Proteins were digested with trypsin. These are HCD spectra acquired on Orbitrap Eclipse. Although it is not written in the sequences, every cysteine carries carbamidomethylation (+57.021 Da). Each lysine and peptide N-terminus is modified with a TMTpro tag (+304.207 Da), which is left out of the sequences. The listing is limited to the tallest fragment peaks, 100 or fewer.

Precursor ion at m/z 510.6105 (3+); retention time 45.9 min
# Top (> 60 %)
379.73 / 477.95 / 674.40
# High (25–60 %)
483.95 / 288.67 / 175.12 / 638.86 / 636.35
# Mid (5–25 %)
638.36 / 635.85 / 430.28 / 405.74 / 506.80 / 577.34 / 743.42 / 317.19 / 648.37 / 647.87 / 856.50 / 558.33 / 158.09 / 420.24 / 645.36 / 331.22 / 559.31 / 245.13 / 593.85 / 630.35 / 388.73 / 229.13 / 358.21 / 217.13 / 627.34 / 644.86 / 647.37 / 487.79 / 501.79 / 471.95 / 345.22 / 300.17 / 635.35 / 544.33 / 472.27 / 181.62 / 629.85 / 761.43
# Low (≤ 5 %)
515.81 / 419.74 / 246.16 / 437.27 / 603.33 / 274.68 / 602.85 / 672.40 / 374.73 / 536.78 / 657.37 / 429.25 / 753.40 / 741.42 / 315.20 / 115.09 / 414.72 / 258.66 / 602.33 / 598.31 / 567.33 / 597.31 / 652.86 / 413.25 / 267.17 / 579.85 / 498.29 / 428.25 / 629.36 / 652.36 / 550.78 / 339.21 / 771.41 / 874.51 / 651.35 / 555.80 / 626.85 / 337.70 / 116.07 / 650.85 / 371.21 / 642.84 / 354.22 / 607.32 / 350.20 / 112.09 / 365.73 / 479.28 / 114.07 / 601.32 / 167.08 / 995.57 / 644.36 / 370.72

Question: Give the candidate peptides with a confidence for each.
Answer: DRLS[+79.9663]PFLAAR (0.99)

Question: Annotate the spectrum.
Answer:
  379.73 b4-H3PO4++
  477.95 p-H3PO4+++
  674.40 y6
  288.67 b2++
  175.12 y1
  430.28 y4
  506.80 y9-H3PO4++
  577.34 y5
  743.42 y7-H3PO4
  317.19 y3
  856.50 y8-H3PO4
  558.33 b2-H2O
  158.09 y1-NH3
  420.24 b1
  559.31 b2-NH3
  245.13 int(PF)
  593.85 b8-H3PO4++
  229.13 y2-NH3
  358.21 int(PFL)
  217.13 int(PF-CO)
  501.79 b6-H3PO4++
  345.22 b3++
  300.17 y3-NH3
  246.16 y2
  672.40 b3-NH3
  657.37 y6-NH3
  429.25 int(PFLA)
  598.31 b7-H2O++
  413.25 y4-NH3
  428.25 b5-H3PO4++
  629.36 b9-H3PO4++
  550.78 b6++
  337.70 y6++
  642.84 b8++
  607.32 b7++
  112.09 immonium R-NH3

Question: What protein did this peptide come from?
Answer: TBC1 domain family member 24 (TBC1D24, Q9ULP9), residues 477 to 486.

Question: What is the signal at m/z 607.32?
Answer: m/z 607.32 represents b7++, namely the first 7 residues (DRLSPFL), charge 2+.

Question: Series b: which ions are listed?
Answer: b1, b2, b3, b6, b7 and b8.